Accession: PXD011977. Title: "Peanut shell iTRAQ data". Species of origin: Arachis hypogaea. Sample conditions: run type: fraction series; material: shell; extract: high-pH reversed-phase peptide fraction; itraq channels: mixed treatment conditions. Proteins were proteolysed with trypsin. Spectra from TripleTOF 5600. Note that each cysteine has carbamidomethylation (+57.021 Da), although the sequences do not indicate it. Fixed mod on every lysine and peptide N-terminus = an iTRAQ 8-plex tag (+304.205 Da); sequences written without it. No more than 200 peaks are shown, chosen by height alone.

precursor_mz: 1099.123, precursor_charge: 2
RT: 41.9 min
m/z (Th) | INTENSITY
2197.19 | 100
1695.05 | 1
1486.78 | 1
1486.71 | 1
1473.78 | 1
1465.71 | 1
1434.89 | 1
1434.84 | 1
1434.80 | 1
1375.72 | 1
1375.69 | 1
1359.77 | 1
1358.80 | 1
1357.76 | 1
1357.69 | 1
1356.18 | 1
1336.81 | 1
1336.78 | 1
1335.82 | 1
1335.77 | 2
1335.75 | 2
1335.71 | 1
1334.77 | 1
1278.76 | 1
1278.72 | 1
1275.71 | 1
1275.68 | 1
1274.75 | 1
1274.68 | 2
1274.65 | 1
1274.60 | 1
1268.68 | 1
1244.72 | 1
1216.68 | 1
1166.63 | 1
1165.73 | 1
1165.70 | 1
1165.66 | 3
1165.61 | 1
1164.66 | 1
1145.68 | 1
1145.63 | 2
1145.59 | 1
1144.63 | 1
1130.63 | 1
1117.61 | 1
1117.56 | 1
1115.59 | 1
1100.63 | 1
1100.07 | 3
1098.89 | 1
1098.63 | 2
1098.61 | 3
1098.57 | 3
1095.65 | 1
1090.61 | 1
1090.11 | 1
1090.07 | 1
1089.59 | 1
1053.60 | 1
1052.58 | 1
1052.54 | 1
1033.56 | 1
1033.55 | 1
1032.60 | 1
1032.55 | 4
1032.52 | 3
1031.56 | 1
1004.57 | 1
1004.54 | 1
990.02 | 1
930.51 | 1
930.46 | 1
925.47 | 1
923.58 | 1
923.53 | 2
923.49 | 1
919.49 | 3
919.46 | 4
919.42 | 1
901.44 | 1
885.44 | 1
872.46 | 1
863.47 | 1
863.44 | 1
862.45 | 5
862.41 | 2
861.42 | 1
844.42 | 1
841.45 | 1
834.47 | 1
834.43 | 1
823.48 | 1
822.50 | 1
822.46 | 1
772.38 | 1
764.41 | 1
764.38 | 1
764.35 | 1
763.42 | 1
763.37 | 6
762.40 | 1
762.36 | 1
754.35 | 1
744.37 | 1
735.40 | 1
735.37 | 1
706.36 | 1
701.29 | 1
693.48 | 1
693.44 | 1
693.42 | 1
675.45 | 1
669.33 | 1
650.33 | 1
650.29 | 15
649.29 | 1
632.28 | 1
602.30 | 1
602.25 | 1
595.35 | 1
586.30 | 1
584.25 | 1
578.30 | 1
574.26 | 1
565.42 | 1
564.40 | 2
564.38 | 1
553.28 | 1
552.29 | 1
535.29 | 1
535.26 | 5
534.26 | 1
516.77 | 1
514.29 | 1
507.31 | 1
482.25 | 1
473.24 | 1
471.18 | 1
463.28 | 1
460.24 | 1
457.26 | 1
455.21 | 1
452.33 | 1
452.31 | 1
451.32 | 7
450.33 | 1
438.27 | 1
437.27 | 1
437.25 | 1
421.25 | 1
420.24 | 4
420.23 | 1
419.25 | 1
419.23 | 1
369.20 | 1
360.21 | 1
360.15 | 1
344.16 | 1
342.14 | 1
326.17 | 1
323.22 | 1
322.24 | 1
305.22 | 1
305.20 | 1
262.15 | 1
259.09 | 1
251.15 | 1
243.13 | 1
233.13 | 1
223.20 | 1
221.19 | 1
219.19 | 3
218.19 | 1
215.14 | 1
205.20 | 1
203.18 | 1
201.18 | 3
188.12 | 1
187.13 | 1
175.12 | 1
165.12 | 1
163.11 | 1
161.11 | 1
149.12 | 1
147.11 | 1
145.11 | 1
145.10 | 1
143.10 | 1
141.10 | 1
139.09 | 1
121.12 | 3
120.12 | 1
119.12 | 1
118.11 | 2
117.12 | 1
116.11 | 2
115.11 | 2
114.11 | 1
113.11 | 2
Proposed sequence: DDDIVGILETEEIK
P(correct): 0.99
Mods: only the fixed ones
Chemical formula: C82[13C]14H161N21[15N]2O34
Calculated monoisotopic mass: 2196.1987 Da
Matched intensity: 68%
Cleavages seen: 13 of 13
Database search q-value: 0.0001
Residues whose order the peaks leave open: none
Fragment matches: 451.32 = y1 +K | 564.40 = y2 +I | 693.44 = y3 +E | 822.50 = y4 +E | 923.53 = y5 +T | 1052.58 = y6 +E | 1165.66 = y7 +L | 1278.76 = y8 +I | 1335.77 = y9 +G | 1434.84 = y10 +V | 420.24 = b1 +D | 535.26 = b2 +D | 650.29 = b3 +D | 763.37 = b4 +I | 862.45 = b5 +V | 919.46 = b6 +G | 1032.55 = b7 +I | 1145.63 = b8 +L | 1274.68 = b9 +E | 1375.72 = b10 +T | 675.45 = y3-H2O | 632.28 = b3-H2O | 844.42 = b5-H2O | 901.44 = b6-H2O | 1357.69 = b10-H2O | 1486.78 = b11-H2O | 1090.11 = prec-H2O++ | 2197.19 = prec | 113.11 = reporter | 114.11 = reporter | 115.11 = reporter | 116.11 = reporter | 117.12 = reporter | 118.11 = reporter | 119.12 = reporter | 120.12 = reporter | 121.12 = reporter | 421.25 = b1 isotope | 764.38 = b4 isotope | 1033.56 = b7 isotope | 1090.61 = prec-H2O++ isotope | 1275.68 = b9 isotope | 1336.78 = y9 isotope